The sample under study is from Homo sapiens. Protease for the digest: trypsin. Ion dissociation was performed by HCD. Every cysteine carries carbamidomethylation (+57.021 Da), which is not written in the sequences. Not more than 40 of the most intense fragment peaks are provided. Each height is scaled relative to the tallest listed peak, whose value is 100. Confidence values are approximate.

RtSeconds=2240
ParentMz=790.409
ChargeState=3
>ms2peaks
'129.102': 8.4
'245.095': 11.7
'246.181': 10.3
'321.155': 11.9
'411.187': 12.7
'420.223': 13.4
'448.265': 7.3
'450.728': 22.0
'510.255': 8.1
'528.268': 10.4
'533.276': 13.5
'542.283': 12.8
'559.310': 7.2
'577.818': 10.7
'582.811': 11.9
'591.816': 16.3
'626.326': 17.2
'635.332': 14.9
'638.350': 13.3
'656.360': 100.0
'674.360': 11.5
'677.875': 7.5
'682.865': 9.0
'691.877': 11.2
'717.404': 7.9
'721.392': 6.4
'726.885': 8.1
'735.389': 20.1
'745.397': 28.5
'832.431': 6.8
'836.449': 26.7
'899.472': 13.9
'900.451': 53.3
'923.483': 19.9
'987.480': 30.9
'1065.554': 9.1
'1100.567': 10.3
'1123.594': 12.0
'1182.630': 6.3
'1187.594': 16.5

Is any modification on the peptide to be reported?
Yes, specifically oxidation on M16.

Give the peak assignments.
246.181 = y2 +VK, 559.310 = y5 +PSE, 656.360 = y6 +P, 900.451 = y8 +PM[Oxidation], 450.728 = y8++, 987.480 = y9 +S, 1100.567 = y10 +L, 1187.594 = y11 +S, 448.265 = b3 +KYR, 674.360 = b5 +PE, 745.397 = b6 +A, 899.472 = b8 +PG, 542.283 = b10++ +PS, 1182.630 = b11 +V, 591.816 = b11++, 635.332 = b12++ +S, 691.877 = b13++ +L, 735.389 = b14++ +S, 129.102 = y1-H2O, 638.350 = y6-H2O, 836.449 = y8-CH4SO, 923.483 = y9-CH4SO, 1123.594 = y11-CH4SO, 1065.554 = b10-H2O, 533.276 = b10-H2O++, 582.811 = b11-H2O++, 626.326 = b12-H2O++, 682.865 = b13-H2O++, 717.404 = a6, 245.095 = internal PM[Oxidation], 411.187 = internal PPSE, 510.255 = internal PPSEV

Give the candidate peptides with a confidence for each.
#1 KYRPEAPGPSVSLSPM[Oxidation]PPSEVK (99%)

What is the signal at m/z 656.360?
You are looking at y6 at m/z 656.360, which corresponds to the last 6 residues (PPSEVK), charge 1+.

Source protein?
Sodium channel modifier 1 (SCNM1, Q9BWG6), residues 131 to 152.

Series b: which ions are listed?
b3, b5, b6, b8, b10, b11, b12, b13 and b14.

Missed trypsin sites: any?
Total missed: 1 (after K1).